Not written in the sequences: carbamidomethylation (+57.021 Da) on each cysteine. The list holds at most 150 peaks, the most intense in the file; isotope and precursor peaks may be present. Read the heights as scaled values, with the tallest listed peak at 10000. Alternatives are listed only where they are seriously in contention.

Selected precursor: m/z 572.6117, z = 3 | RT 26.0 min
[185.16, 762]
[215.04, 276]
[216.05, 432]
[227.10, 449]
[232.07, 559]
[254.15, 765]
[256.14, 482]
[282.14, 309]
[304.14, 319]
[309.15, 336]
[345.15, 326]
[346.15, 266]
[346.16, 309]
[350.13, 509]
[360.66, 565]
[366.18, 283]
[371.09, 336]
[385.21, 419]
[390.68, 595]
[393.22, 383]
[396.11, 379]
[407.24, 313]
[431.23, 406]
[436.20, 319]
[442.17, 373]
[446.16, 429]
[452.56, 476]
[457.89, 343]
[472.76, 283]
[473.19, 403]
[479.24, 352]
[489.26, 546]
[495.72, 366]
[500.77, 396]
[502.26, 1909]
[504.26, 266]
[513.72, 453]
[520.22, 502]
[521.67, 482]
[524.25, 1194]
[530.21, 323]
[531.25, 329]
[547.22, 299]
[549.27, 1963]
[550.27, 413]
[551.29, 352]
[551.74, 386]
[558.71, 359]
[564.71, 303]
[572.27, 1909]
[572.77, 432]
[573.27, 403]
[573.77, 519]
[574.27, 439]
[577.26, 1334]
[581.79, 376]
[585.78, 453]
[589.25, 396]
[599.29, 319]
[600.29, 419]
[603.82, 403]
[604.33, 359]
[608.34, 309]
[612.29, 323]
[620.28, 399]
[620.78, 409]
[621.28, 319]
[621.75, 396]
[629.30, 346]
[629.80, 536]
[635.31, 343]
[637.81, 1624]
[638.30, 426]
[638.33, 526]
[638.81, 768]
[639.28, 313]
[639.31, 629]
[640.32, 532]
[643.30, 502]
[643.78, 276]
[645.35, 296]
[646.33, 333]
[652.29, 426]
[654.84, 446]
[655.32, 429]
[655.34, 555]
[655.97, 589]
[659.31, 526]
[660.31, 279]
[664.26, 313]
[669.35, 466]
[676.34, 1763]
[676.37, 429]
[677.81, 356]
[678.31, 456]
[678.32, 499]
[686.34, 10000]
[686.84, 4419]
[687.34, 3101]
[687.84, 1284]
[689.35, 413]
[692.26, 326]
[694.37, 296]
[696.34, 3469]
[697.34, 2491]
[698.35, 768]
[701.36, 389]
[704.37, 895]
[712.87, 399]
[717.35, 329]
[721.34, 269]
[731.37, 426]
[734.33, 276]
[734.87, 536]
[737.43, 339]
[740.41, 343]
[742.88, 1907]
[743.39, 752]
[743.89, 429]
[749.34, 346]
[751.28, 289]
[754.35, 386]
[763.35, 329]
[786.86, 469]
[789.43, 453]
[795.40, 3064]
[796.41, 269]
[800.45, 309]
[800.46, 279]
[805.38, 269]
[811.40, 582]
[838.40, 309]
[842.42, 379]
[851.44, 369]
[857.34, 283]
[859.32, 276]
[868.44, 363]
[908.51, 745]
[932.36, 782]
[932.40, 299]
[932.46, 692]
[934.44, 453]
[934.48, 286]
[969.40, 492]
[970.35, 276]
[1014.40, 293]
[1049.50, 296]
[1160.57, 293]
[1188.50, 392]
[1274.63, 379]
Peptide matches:
1) ACLPNLDHVGHPTER | very strong
Mods: only the fixed ones | Formula: C72H114N24O23S | Theoretical neutral mass: 1714.8209 Da | Share of listed intensity explained: 43% | Bonds covered: 9 of 14 | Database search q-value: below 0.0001 | Protein match: NADH-cytochrome b5 reductase 3 (CYB5R3, P00387) | Residues: 283-297 | Organism: Homo sapiens | Observed mass: 1714.813 Da | Order not fixed by the main ion series: A1-C2, G10-H11, P12-R15
Explained peaks:
232.07,b2
345.15,b3
366.18,internal LDH
502.26,y4
524.25,y9++
629.30,y11-NH3++
629.80,y11-NH3++ isotope
637.81,y11++
669.35,b6
677.81,y12-NH3++
678.32,y6-H2O
686.34,y12++
686.84,y12++ isotope
687.34,y12++ 2nd isotope
687.84,y12++ 3rd isotope
696.34,y6
697.34,y6 isotope
698.35,y6 2nd isotope
742.88,y13++
743.39,y13++ isotope
743.89,y13++ 2nd isotope
795.40,y7
796.41,y7 isotope
932.46,y8
1160.57,y10
1274.63,y11

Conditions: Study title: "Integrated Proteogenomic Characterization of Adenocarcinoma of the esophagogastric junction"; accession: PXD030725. The origin of the sample is Homo sapiens. Tissue ground under liquid nitrogen, lysed, TCA precipitated, trypsin digested; phosphopeptides enriched by IMAC; nanoElute reversed-phase gradient, timsTOF Pro in PASEF mode. The sample: material: esophagogastric junction tissue. Digestion of the proteins employed trypsin.